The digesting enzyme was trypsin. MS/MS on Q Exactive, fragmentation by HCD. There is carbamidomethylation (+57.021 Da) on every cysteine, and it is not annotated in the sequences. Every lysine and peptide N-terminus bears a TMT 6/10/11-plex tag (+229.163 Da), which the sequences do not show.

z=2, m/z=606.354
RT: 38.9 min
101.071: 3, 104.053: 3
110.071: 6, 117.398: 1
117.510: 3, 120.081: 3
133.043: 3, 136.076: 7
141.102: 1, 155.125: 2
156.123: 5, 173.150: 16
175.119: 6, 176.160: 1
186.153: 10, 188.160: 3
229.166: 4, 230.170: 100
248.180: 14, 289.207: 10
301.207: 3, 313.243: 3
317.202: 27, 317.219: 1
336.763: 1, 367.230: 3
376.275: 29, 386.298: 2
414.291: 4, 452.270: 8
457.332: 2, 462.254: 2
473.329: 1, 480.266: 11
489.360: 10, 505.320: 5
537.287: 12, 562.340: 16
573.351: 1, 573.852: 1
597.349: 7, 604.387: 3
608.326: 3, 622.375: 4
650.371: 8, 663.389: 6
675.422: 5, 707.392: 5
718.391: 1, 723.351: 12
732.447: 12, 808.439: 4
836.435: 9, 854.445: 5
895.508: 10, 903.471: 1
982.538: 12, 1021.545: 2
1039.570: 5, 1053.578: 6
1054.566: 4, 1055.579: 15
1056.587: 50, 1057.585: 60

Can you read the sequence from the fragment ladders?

For precursor m/z 606.354 and charge 2+: neutral mass 1210.693 Da.

For the y series, read from the C-terminus and start from water plus a proton (19.018):
y1 376.275: +357.257 = K(+229.16)
y2 505.320: +129.045 = E
y3 562.340: +57.020 = G
y4 675.422: +113.082 = L/I
y5 732.447: +57.025 = G
y6 895.508: +163.061 = Y
Between the last y ion and the whole peptide (MH+): 316.19 = S with the terminal +229.16

Starting from a proton (1.007), the b series reads from the N-terminus:
b1 317.202: +316.195 = S with the terminal +229.16
b2 480.266: +163.064 = Y
b3 537.287: +57.021 = G
b4 650.371: +113.084 = L/I
b5 707.392: +57.021 = G
b6 836.435: +129.043 = E
MH+ minus water minus the last b ion: 357.26 = K(+229.16)

The peptide matched here is SYGLGEK; its mass is calculated as 1210.696 Da. Telling L from I takes more than these masses.

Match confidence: 99%
Fragment assignments:
* 376.28 = y(1)
* 505.32 = y(2)
* 562.34 = y(3)
* 675.42 = y(4)
* 732.45 = y(5)
* 895.51 = y(6)
* 317.20 = b(1)
* 480.27 = b(2)
* 537.29 = b(3)
* 650.37 = b(4)
* 707.39 = b(5)
* 836.44 = b(6)
* 462.25 = b(2)-H2O
* 289.21 = a(1)
* 452.27 = a(2)
* 622.38 = a(4)
* 808.44 = a(6)
* 597.35 = precursor-H2O++
* 136.08 = imm Y
* 230.17 = intact tag